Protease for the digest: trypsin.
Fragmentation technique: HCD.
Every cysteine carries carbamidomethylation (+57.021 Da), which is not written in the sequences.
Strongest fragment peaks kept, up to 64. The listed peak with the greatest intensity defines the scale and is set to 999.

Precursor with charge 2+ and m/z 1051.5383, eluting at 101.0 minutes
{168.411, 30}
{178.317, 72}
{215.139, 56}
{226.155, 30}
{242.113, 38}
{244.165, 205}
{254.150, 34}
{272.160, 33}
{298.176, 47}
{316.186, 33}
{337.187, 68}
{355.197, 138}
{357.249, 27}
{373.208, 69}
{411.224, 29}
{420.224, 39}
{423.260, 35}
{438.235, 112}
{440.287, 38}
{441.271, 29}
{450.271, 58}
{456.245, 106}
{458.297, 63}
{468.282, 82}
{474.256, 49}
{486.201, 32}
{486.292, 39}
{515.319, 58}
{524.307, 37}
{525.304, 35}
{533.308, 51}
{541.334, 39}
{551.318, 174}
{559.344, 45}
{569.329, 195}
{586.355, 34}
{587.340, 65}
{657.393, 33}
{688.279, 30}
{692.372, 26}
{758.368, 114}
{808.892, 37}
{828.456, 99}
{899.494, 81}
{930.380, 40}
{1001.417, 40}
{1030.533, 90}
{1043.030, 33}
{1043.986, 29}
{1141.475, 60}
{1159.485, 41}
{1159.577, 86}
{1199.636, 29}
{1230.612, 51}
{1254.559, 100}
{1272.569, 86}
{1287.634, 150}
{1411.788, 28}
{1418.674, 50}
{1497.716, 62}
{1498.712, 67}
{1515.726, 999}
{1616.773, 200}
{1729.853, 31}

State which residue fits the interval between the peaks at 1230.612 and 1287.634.
It works out to 57.022, which fits glycine (G) (residue mass 57.021).

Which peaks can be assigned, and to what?
y2 +PK (244.165), y3 +I (357.249), y4 +T (458.297), y5 +G (515.319), y6 +A (586.355), y7 +A (657.393), y9 +GN (828.456), y10 +A (899.494), y11 +M (1030.533), y12 +E (1159.577), y13 +A (1230.612), y14 +G (1287.634), y15 +M (1418.674), y16 +P (1515.726), y16++ (758.368), y17 +T (1616.773), y17++ (808.892), y18 +L (1729.853), b3 +LGT (272.160), b4 +T (373.208), b5 +L (486.292), b6 +T (587.340), y2-H2O (226.155), y4-H2O (440.287), y4-NH3 (441.271), y16-H2O (1497.716), b3-H2O (254.150), b4-H2O (355.197), b5-H2O (468.282), b6-H2O (569.329), b16-H2O (1498.712), a6 (559.344), parent-NH3++ (1043.030), internal-TL (215.139), internal-TTL-H2O (298.176), internal-TTL (316.186), internal-PMGAE (486.201)

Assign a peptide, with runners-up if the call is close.
LGTTLTPMGAEMAGNAAGTIPK
Chance of being right: 99%
Other candidates: nothing close

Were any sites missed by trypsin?
None present.